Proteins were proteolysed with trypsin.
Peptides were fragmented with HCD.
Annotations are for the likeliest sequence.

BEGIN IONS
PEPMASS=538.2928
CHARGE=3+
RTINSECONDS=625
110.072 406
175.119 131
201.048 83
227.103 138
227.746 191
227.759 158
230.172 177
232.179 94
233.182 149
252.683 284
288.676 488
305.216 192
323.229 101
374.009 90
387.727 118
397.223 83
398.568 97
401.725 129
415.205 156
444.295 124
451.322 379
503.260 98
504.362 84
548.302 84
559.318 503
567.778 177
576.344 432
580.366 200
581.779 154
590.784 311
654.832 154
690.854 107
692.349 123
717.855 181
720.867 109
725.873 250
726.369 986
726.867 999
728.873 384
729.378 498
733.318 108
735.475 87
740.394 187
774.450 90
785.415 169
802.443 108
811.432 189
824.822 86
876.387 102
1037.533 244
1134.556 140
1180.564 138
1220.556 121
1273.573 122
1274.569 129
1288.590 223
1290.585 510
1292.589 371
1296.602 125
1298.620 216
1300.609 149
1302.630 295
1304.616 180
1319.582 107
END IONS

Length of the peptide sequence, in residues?
8 residues long.

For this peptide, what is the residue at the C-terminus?
The residue is lysine (K).

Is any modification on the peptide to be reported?
Yes, it carries a TMTpro tag on the N-terminus, carbamidomethylation on C6 and a TMTpro tag on K8.

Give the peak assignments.
b2^2 288.676, tag ion 305.216, b4^2 401.725, y1 451.322, b2-NH3 559.318, y7-H2O^2 567.778, b2 576.344, y2 580.366, b7^2 581.779, y3 740.394, a4 774.450, b4-NH3 785.415, b4 802.443, y4 811.432, y6 1037.533, y7-H2O 1134.556

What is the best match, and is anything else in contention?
{"(+304.21)-RDPEAC(+57.02)EK(+304.21)": "98%"}

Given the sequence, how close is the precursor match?
The m/z calculates to 538.2918, so the error is +1.8 ppm.

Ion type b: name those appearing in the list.
b2, b4 and b7.

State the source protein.
Transducin beta-like protein 3 (TBL3, Q12788), residues 691 to 698.